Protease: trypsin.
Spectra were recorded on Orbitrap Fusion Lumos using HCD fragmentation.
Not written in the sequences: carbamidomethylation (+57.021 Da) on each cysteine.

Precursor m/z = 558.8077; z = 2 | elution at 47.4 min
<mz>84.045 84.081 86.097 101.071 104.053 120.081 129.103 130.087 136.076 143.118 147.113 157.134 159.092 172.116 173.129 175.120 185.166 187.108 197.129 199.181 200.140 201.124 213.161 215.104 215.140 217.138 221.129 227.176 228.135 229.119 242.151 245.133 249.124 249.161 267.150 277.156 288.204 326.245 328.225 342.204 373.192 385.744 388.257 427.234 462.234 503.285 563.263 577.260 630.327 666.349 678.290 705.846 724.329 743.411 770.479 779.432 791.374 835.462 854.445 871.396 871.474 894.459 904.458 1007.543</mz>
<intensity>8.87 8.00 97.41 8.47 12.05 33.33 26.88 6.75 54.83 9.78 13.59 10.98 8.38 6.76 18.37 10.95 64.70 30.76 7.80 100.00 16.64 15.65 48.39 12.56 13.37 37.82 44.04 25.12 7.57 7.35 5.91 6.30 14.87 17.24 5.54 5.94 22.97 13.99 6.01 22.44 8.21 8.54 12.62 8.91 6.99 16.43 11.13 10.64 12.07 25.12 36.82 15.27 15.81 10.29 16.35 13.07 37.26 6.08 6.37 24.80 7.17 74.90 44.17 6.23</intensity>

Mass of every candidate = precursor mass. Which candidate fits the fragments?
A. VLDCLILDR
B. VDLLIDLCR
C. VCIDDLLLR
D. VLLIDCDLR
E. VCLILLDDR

Choice D (VLLIDCDLR).

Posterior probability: 0.99
Fragment assignments: 86.097 [immonium L/I], 185.166 [a2], 213.161 [b2], 904.458 [y7], 791.374 [y6], 678.290 [y5], 288.204 [y2], 342.204 [internal LID], 326.245 [b3], 563.263 [y4], 175.120 [y1]